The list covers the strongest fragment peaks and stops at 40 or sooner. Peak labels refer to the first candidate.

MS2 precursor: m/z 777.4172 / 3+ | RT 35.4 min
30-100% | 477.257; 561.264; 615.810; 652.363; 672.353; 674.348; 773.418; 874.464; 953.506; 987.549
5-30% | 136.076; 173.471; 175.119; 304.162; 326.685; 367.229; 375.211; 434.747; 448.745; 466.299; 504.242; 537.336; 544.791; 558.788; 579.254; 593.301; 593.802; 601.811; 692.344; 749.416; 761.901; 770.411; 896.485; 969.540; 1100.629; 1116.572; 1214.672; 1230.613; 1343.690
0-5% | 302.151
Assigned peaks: y1 = 175.12 | y2 = 304.16 | y4 = 504.24 | y5 = 561.26 | y6 = 674.35 | y7 = 773.42 | y8 = 874.46 | y9 = 987.55 | y10 = 1100.63 | y11 = 1214.67 | b1 = 367.23 | b2 = 466.30 | b3 = 537.34 | b4 = 652.36 | b4++ = 326.69 | b5 = 749.42 | b5++ = 375.21 | b6 = 896.49 | b6++ = 448.75 | b7 = 953.51 | b7++ = 477.26 | b8 = 1116.57 | b8++ = 558.79 | b9 = 1230.61 | b9++ = 615.81 | b10 = 1343.69 | b10++ = 672.35 | y9-H2O = 969.54 | b12-H2O++ = 770.41 | int(PFG) = 302.15 | int(PFGYN) = 579.25 | int(PFGYNL) = 692.34 | Imm-Y = 136.08
Peptide call: (+229.16)-HVADPFGYNLLTVLGAEER
ID confidence: firm, 99%
Lower-ranked matches: n/a
Modifications: a TMT 6/10/11-plex tag on the N-terminus | Theoretical neutral mass: 2329.2269 Da | Precursor mass error: +1.2 ppm | Bond coverage: 17 of 18 | From protein: Chlorophyll a-b binding protein, chloroplastic (lhcb5, Q9FEK6) | Taxon: Chlamydomonas reinhardtii | Measured neutral mass: 2329.230 Da | Order not fixed by the main ion series: A16-E17

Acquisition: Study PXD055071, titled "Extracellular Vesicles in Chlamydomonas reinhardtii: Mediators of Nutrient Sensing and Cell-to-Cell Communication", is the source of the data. Sample source (organism): Chlamydomonas reinhardtii. Experimental condition: material: extracellular vesicles from culture medium. Proteolytic enzyme: trypsin. The instrument was Orbitrap Fusion, and the fragmentation method was HCD.